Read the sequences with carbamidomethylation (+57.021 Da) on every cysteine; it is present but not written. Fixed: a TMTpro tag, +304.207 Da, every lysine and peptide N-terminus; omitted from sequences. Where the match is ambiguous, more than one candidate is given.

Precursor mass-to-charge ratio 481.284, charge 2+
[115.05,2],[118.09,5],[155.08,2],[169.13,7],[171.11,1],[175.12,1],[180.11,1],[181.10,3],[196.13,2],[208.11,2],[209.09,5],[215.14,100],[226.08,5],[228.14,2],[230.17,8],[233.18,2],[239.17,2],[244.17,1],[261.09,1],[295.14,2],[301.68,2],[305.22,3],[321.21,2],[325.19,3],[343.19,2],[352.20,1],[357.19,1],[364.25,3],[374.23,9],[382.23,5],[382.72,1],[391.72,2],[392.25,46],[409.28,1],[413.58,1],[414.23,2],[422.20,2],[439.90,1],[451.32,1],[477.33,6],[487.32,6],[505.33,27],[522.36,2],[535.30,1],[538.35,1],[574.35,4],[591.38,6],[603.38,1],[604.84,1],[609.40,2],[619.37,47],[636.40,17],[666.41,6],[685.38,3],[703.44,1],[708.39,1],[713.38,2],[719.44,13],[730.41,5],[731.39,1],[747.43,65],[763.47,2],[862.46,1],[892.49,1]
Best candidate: SLNGAVP
Reliability: 55%
What each peak is: 215.14: y2, 747.43: b5, 619.37: b3, 392.25: b1, 505.33: b2, 719.44: a5, 477.33: a2, 591.38: a3, 487.32: b2-H2O, 730.41: b5-NH3, 325.19: y4-H2O, 364.25: a1, 305.22: intact tag, 343.19: y4, 228.14: LN internal, 171.11: AV internal

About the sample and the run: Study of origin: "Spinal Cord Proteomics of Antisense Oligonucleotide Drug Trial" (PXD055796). The sample was sourced from Homo sapiens. Recorded for this sample: run type: fraction series; material: spinal cord tissue; extract: high-pH reversed-phase peptide fraction; fraction: 62. Protease for the digest: trypsin. These are HCD spectra acquired on Orbitrap Astral.